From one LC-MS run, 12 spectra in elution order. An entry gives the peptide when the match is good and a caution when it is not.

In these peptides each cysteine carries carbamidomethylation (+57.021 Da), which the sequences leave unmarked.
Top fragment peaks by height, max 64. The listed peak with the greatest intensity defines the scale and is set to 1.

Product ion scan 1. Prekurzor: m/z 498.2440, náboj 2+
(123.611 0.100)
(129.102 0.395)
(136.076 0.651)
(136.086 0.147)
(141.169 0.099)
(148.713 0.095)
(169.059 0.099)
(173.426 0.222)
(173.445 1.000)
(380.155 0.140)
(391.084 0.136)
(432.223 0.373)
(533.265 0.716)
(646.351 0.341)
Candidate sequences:
1) EGYITGNNK (probable)
Mods: none
Calculated monoisotopic mass: 994.4720 Da
Precursor mass error: +1.5 ppm
From protein: Fibrous sheath-interacting protein 2-like (Fsip2l, A2AF73)
Organism: Mus musculus
Measured neutral mass: 994.473 Da
Order not shown by the fragments: E1-Y3, G6-K9
Fragment ions:
y1-H2O	129.10
imm Y	136.08
b2-H2O	169.06
y4	432.22
y5	533.27
y6	646.35

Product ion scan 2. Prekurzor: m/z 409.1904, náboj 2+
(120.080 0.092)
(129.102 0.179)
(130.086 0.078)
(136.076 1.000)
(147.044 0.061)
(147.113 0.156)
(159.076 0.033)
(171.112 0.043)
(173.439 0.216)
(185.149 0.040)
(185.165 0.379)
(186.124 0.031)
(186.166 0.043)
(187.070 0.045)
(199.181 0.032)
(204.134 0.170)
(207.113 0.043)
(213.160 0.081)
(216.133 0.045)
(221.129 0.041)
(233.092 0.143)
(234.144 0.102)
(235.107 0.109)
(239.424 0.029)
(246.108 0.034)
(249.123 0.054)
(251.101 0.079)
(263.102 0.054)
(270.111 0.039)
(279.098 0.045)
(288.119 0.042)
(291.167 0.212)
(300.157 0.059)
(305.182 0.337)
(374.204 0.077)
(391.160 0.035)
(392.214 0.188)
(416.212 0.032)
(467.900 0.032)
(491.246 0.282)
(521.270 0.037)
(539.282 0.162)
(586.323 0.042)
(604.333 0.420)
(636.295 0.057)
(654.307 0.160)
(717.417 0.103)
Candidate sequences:
1) YDFTGSK (secure)
Mods: none
Calculated monoisotopic mass: 816.3654 Da
Precursor mass error: +1.1 ppm
From protein: GI:13385330 (1700010I14Rik, Q7TPG0)
Organism: Mus musculus
Measured neutral mass: 816.366 Da
Order not shown by the fragments: none
Fragment ions:
imm F	120.08
y1-H2O	129.10
y1-NH3	130.09
imm Y	136.08
y1	147.11
internal TG	159.08
y2-H2O	216.13
internal FT-CO	221.13
y2	234.14
internal DF-CO	235.11
internal TGS	246.11
internal FT	249.12
a2	251.10
internal DF	263.10
b2	279.10
y3	291.17
y4-H2O	374.20
y4	392.21
y5-H2O	521.27
y5	539.28
y6-H2O	636.30
y6	654.31

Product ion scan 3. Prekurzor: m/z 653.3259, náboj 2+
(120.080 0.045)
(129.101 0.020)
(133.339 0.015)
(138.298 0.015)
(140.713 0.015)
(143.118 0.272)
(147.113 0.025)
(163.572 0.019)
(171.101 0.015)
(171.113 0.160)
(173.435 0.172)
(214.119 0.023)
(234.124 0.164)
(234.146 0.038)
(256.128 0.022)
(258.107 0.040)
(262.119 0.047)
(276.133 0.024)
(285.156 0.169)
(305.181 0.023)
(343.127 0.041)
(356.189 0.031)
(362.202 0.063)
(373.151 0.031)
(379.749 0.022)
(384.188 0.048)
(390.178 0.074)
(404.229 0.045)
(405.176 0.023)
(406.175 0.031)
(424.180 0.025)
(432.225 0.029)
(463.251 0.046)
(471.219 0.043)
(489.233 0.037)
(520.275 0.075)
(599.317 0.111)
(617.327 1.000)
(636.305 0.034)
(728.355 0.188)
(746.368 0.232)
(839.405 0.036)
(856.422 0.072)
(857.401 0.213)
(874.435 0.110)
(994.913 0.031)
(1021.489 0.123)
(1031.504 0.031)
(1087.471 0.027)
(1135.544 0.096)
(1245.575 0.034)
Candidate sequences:
1) AVNFQEPGTGASK (secure)
Mods: none
Calculated monoisotopic mass: 1304.6361 Da
Precursor mass error: +0.9 ppm
From protein: Coiled-coil domain-containing protein 160 (Ccdc160, Q3UYG1)
Organism: Mus musculus
Measured neutral mass: 1304.637 Da
Order not shown by the fragments: A1-V2
Fragment ions:
imm F	120.08
y1-H2O	129.10
a2	143.12
y1	147.11
b2	171.11
internal VN	214.12
internal NF-CO	234.12
y2	234.15
internal PGT	256.13
internal QE	258.11
internal NF	262.12
internal FQ	276.13
b3	285.16
y3	305.18
y4	362.20
internal PGTGA	384.19
internal NFQ	390.18
a4	404.23
internal FQE	405.18
b4	432.23
y5	463.25
internal PGTGAS	471.22
y6	520.28
y7-H2O	599.32
y7	617.33
y8-H2O	728.36
y8	746.37
y9-H2O	856.42
y9-NH3	857.40
y9	874.44
y10	1021.49
y11	1135.54

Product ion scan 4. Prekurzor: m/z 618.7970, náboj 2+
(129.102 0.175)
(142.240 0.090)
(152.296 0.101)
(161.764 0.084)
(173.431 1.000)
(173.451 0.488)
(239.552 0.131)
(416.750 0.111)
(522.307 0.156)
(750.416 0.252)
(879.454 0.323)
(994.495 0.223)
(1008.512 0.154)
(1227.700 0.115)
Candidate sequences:
1) NNEEEVYLAR (probable)
Mods: none
Calculated monoisotopic mass: 1235.5782 Da
Precursor mass error: +1.0 ppm
From protein: non-specific serine/threonine protein kinase (Nek1, B2RXX0)
Organism: Mus musculus
Measured neutral mass: 1235.579 Da
Order not shown by the fragments: E5-V6, Y7-R10
Fragment ions:
y4	522.31
y6	750.42
y7	879.45
y8	1008.51

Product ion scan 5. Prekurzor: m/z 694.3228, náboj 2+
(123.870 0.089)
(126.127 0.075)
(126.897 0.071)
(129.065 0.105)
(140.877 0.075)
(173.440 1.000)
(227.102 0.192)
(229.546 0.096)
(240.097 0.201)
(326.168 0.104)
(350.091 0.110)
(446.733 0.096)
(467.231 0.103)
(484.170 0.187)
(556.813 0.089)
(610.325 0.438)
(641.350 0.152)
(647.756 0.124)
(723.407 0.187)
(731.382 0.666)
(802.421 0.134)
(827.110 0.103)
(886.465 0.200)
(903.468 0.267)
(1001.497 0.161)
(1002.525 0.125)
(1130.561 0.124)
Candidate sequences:
1) EQEDYIATQYK (probable)
Mods: none
Calculated monoisotopic mass: 1386.6303 Da
Precursor mass error: +0.5 ppm
From protein: Coiled-coil domain-containing protein 18 (Ccdc18, Q640L5)
Organism: Mus musculus
Measured neutral mass: 1386.631 Da
Order not shown by the fragments: E1-E3, A7-K11
Fragment ions:
b2-H2O	240.10
b4-H2O	484.17
y5	610.33
y6	723.41
y7	886.47
y8	1001.50

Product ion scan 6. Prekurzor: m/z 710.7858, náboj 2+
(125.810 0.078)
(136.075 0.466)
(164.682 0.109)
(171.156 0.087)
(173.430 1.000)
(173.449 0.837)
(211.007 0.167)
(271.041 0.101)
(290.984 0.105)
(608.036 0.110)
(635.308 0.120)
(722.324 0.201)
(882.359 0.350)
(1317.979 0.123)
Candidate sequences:
1) (-17.03)-QTYYCSTACQR (uncertain)
Measured neutral mass: 1419.557 Da
Fragment ions:
imm Y	136.08
y6	722.32
y7	882.36

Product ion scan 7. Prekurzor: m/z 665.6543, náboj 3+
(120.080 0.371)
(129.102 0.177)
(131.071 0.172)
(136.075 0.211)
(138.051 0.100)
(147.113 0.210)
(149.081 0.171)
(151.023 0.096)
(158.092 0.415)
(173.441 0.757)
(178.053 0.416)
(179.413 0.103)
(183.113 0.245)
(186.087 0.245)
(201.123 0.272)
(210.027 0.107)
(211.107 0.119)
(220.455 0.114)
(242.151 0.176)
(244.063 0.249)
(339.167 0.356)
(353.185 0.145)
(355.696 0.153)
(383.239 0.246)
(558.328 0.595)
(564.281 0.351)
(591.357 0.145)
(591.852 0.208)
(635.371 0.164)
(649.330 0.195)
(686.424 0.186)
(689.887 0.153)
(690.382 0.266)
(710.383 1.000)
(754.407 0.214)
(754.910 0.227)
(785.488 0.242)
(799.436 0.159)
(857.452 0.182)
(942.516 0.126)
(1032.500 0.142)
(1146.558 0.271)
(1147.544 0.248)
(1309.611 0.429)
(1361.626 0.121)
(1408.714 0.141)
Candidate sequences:
1) NATAQTVYDSSFPTEHVK (probable)
Mods: none
Calculated monoisotopic mass: 1993.9381 Da
Precursor mass error: +1.5 ppm
From protein: Coiled-coil domain-containing protein 73 (Ccdc73, Q8CDM4)
Organism: Mus musculus
Measured neutral mass: 1993.941 Da
Order not shown by the fragments: N1-A2, T3-V7, D9-S11, P13-E15, H16-V17
Fragment ions:
imm F	120.08
y1-H2O	129.10
imm Y	136.08
y1	147.11
a2	158.09
b2	186.09
y6++	355.70
y3	383.24
internal PTEHV	564.28
y6	710.38
y7	857.45
y10	1146.56
y11	1309.61

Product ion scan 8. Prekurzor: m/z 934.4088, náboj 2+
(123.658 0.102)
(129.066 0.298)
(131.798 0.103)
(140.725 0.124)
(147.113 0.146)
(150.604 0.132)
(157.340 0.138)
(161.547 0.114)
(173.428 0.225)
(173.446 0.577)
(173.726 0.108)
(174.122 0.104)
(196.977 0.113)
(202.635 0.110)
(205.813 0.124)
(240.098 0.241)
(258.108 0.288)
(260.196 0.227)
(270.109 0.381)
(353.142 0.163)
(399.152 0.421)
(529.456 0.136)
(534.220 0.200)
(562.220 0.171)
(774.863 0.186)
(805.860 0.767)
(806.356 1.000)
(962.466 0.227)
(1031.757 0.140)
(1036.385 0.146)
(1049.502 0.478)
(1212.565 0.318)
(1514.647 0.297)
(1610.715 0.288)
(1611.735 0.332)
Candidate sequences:
1) EQPGDEYSEEEESVLK (probable)
Mods: none
Calculated monoisotopic mass: 1866.8007 Da
Precursor mass error: +1.3 ppm
From protein: Serine/threonine-protein kinase Nek1 (Nek1, P51954)
Organism: Mus musculus
Measured neutral mass: 1866.803 Da
Order not shown by the fragments: E1-Q2, P3-E6, E9-V14
Fragment ions:
y1	147.11
b2-H2O	240.10
b2	258.11
y2	260.20
internal PGD	270.11
internal PGDE	399.15
y14++	805.86
y14++ iso1	806.36
y8	962.47
y9	1049.50
y10	1212.57
y14	1610.72

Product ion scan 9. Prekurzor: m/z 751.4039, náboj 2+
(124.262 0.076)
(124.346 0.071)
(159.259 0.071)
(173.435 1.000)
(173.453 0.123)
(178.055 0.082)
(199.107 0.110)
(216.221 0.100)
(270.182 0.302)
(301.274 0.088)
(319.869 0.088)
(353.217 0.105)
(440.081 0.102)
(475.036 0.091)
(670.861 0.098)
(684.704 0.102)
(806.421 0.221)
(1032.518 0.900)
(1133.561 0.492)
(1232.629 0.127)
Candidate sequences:
1) VGLVTPESFAQPTR (probable)
Mods: none
Calculated monoisotopic mass: 1500.7936 Da
Precursor mass error: -0.3 ppm
From protein: Coiled-coil domain containing 180 (Ccdc180, J3QNE4)
Organism: Mus musculus
Measured neutral mass: 1500.793 Da
Order not shown by the fragments: V1-L3, P6-E7, S8-R14
Fragment ions:
internal TP	199.11
b3	270.18
y7	806.42
y9	1032.52
y10	1133.56
y11	1232.63

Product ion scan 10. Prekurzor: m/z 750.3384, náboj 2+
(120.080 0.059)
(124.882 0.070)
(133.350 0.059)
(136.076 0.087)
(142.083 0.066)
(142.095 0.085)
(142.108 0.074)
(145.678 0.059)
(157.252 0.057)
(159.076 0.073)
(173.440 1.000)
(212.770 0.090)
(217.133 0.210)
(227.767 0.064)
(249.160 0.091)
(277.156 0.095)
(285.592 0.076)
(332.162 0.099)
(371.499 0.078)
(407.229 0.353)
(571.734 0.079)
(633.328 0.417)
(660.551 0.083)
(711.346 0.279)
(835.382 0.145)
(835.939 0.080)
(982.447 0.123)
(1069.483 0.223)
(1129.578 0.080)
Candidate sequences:
1) DAPFSFSDPEPYK (probable)
Mods: none
Calculated monoisotopic mass: 1498.6616 Da
Precursor mass error: +0.4 ppm
From protein: Dynein axonemal heavy chain 17 (Dnah17, Q69Z23)
Organism: Mus musculus
Measured neutral mass: 1498.662 Da
Order not shown by the fragments: D1-F4, S7-D8, P9-E10, P11-K13
Fragment ions:
imm F	120.08
imm Y	136.08
a2	159.08
internal PFS	332.16
y3	407.23
y5	633.33
y7	835.38
y8	982.45
y9	1069.48

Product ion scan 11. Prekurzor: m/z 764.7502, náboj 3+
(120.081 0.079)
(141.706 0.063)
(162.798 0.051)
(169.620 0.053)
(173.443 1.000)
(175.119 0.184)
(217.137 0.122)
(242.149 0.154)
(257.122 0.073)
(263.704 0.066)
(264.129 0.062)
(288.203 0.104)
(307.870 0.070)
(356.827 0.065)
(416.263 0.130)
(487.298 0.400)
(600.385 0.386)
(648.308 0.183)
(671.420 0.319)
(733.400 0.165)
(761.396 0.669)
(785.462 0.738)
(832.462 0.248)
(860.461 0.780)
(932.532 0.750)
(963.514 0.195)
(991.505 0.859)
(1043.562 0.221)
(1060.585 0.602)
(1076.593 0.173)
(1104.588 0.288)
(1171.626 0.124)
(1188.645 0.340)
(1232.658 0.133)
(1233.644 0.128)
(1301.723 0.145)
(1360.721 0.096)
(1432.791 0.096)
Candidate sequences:
1) FRETNLVMLQQFNALAQLR (secure)
Mods: none
Calculated monoisotopic mass: 2291.2209 Da
Precursor mass error: +3.4 ppm
From protein: Leucine-rich repeat-containing protein 49 (Lrrc49, Q91YK0)
Organism: Mus musculus
Measured neutral mass: 2291.229 Da
Order not shown by the fragments: F1-N5
Fragment ions:
imm F	120.08
y1	175.12
internal LQ	242.15
internal QQ	257.12
y2	288.20
y3	416.26
y4	487.30
y5	600.39
b5	648.31
y6	671.42
a6	733.40
b6	761.40
y7	785.46
a7	832.46
b7	860.46
y8	932.53
a8	963.51
b8	991.51
y9-NH3	1043.56
y9	1060.59
a9	1076.59
b9	1104.59
y10-NH3	1171.63
y10	1188.65
b10	1232.66
y11	1301.72
b11	1360.72
y12	1432.79

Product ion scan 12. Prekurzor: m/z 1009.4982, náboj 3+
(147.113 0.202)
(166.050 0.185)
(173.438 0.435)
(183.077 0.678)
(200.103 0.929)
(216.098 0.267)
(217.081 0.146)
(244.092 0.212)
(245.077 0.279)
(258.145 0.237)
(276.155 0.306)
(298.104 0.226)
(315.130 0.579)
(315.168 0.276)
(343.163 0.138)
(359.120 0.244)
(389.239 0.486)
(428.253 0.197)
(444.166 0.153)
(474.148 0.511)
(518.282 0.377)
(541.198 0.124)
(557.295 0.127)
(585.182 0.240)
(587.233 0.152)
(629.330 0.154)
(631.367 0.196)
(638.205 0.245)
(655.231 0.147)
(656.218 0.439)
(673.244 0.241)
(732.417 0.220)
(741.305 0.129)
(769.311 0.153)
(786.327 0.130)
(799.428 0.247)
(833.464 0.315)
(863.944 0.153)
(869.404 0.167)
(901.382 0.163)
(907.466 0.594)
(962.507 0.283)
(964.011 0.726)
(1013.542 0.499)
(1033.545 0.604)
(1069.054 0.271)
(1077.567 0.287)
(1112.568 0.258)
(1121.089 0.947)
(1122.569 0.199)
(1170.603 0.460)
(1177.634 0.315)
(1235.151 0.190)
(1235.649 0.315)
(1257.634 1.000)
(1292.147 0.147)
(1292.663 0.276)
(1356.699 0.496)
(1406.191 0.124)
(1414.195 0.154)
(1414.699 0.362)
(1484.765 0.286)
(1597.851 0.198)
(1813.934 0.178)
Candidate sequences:
1) AQDENDLSQVLSELQVSHAETTLELEK (secure)
Mods: none
Calculated monoisotopic mass: 3025.4728 Da
Precursor mass error: +0.0 ppm
From protein: X-linked retinitis pigmentosa GTPase regulator-interacting protein 1 (Rpgrip1, Q9EPQ2)
Organism: Mus musculus
Measured neutral mass: 3025.473 Da
Order not shown by the fragments: A1-Q2, E4-N5
Fragment ions:
y1	147.11
b2-NH3	183.08
b2	200.10
internal SQ	216.10
internal SE	217.08
internal QD	244.09
internal DE	245.08
y2-H2O	258.15
y2	276.16
b3-NH3	298.10
b3	315.13
internal SQV	315.17
internal NDL	343.16
internal DEN	359.12
y3	389.24
internal LSQV	428.25
internal DEND	474.15
y4	518.28
y5	631.37
b6-H2O	655.23
b6-NH3	656.22
b6	673.24
y6	732.42
b7-NH3	769.31
b7	786.33
y14++	799.43
y7	833.46
y15++	863.94
y16++	907.47
y8	962.51
y17++	964.01
y18++	1013.54
y9	1033.55
y19-NH3++	1069.05
y19++	1077.57
y20-NH3++	1112.57
y20++	1121.09
y10	1170.60
y21++	1177.63
y22++	1235.15
y22++ iso1	1235.65
y11	1257.63
y12	1356.70
y25++	1414.20
y25++ iso1	1414.70
y13	1484.77
y14	1597.85
y16	1813.93

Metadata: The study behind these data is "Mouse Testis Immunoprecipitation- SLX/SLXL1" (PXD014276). The sample under study is from Mus musculus. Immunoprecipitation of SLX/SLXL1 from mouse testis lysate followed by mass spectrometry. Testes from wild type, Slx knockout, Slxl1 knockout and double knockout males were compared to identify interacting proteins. Recorded for this sample: material: testis lysate; treatment: SLX/SLXL1 antibody immunoprecipitation. For digestion, trypsin was used. Fragmentation mode: HCD.